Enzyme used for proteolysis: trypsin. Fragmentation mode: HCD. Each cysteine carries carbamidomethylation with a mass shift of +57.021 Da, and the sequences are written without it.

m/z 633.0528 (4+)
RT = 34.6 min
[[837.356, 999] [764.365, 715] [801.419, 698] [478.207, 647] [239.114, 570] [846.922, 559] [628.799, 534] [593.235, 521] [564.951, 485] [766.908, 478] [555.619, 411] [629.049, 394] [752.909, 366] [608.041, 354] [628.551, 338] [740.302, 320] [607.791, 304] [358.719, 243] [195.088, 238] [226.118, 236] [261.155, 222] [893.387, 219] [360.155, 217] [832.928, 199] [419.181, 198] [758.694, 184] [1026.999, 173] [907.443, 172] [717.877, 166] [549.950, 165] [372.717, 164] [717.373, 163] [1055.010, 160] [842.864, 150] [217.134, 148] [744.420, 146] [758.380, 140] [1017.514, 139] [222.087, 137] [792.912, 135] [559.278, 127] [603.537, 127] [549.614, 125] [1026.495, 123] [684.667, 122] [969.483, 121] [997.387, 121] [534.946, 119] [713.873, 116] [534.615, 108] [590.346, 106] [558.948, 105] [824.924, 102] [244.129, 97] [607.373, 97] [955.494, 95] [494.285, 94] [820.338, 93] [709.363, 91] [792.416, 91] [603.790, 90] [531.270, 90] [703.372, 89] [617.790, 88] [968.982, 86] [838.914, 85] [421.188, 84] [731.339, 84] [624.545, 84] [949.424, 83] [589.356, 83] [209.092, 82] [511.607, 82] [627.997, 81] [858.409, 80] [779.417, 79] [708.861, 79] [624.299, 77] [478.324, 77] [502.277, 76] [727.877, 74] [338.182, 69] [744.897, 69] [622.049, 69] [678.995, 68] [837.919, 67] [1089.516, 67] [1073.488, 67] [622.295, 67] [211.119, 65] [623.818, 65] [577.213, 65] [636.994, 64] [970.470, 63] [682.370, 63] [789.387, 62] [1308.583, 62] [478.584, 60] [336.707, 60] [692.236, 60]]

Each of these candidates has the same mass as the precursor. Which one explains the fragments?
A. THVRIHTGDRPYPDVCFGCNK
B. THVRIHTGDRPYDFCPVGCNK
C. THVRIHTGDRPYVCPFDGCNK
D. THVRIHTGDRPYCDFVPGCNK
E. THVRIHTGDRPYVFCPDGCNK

C, namely THVRIHTGDRPYVCPFDGCNK.

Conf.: 0.99
Marked peaks:
211.119 a2
239.114 b2
244.129 y2-NH3
261.155 y2
338.182 b3
360.155 internal-PFD
372.717 b6^2
419.181 y7^2
421.188 y3
478.207 y4
478.584 b12^3
494.285 b4
511.607 b13^3
564.951 b14^3
589.356 b5-H2O
590.346 b5-NH3
593.235 y5
607.373 b5
607.791 y20^4
608.041 y20^4 isotope
628.551 precursor-H2O^4
628.799 precursor-NH3^4
629.049 precursor-NH3^4 isotope
684.667 b17^3
708.861 b12-NH3^2
709.363 b12-NH3^2 isotope
717.373 b12^2
717.877 b12^2 isotope
731.339 y18^3
740.302 y6
744.420 b6
764.365 y19^3
766.908 b13^2
837.356 y7
837.919 b14-H2O^2
842.864 y14^2
846.922 b14^2
893.387 y15^2
968.982 b16^2
969.483 b16^2 isotope
997.387 y8
1017.514 b9
1026.495 b17^2
1026.999 b17^2 isotope
1055.010 b18^2